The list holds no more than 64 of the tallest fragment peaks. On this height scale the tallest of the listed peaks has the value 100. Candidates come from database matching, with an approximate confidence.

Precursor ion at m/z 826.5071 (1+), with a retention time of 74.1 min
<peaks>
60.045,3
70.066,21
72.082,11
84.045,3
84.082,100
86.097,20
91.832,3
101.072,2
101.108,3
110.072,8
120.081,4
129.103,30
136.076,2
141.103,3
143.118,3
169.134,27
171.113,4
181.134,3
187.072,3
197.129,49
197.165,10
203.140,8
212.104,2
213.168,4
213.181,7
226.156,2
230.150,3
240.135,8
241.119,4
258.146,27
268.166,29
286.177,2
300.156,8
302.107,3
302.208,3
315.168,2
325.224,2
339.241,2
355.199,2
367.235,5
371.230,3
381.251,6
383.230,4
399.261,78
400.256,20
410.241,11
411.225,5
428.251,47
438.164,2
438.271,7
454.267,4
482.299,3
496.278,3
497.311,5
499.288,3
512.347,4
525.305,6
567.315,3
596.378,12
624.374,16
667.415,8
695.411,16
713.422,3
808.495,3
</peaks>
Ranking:
1) KEGLPVAL 99%
PTMs: none; Formula: C38H67N9O11; Calculated monoisotopic mass: 825.4960 Da; Share of listed intensity explained: 80%; Measured neutral mass: 825.500 Da; Stretches of unproven order: K1-E2
Fragment ions:
Imm-P	70.066
Imm-V	72.082
Imm-E-H2O	84.045
Imm-K-NH3	84.082
Imm-L/I	86.097
a1	101.108
int GL-CO	143.118
int PV-CO	169.134
int GL	171.113
int EG	187.072
int PV	197.129
y2	203.140
a2	230.150
b2	258.146
int GLP	268.166
int EGL	300.156
y3	302.208
b3	315.168
int GLPV	367.235
y4-H2O	381.251
y4	399.261
a4	400.256
b4-H2O	410.241
b4-NH3	411.225
b4	428.251
a5	497.311
y5	512.347
b5	525.305
a6	596.378
b6	624.374
a7	667.415
b7	695.411
precursor-H2O	808.495

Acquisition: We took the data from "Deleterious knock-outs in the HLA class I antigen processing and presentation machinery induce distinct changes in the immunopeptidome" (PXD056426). The specimen is from Homo sapiens. Which protease was used? None; the peptides were measured undigested. Tandem mass spectra were obtained on Q Exactive HF by means of HCD fragmentation.